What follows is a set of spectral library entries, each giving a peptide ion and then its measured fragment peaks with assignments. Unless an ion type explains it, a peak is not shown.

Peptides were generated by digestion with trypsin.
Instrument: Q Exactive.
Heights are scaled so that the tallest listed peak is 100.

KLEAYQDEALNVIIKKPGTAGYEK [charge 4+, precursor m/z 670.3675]
101.070	16	imm Q
102.056	20	imm E
129.103	100	y1-H2O
130.087	11	y1-NH3
136.076	53	imm Y
147.113	14	y1
155.082	7	int(PG)
186.124	27	int(NV-CO)
214.119	21	int(NV)
228.134	12	int(LN)
242.187	13	b2
245.077	10	int(DE)
257.198	11	int(KK)
258.145	7	y2-H2O
316.114	8	int(DEA)
327.203	19	int(LNV)
442.266	12	b4
605.331	15	b5
652.884	10	y12(2+)
725.344	7	y7
804.391	9	y8-H2O
822.400	91	y8
848.422	16	b7
950.490	21	y9
977.452	12	b8
1048.498	27	b9
1078.593	15	y10
1191.664	10	y11
1403.819	7	y13
1517.856	14	y14
Certainty: confident, 99%

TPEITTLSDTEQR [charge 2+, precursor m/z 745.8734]
112.087	2	imm R-NH3
158.092	3	y1-NH3
171.114	24	a2
175.120	17	y1
181.097	5	b2-H2O
197.129	5	int(IT-H2O)
199.108	58	b2
203.103	2	int(TT)
215.139	9	int(IT)
227.103	50	int(PE)
286.152	8	y2-NH3
300.155	2	a3
303.178	21	y2
310.140	13	b3-H2O
328.151	54	b3
340.187	13	int(PEI)
413.240	10	a4
423.224	6	b4-H2O
441.237	6	b4
533.270	31	y4
648.294	8	y5
735.326	30	y6
830.396	2	y7-H2O
848.411	21	y7
949.460	44	y8
1032.491	4	y9-H2O
1050.509	100	y9
1163.589	23	y10
1274.639	2	y11-H2O
1292.625	30	y11
Certainty: confident, 99%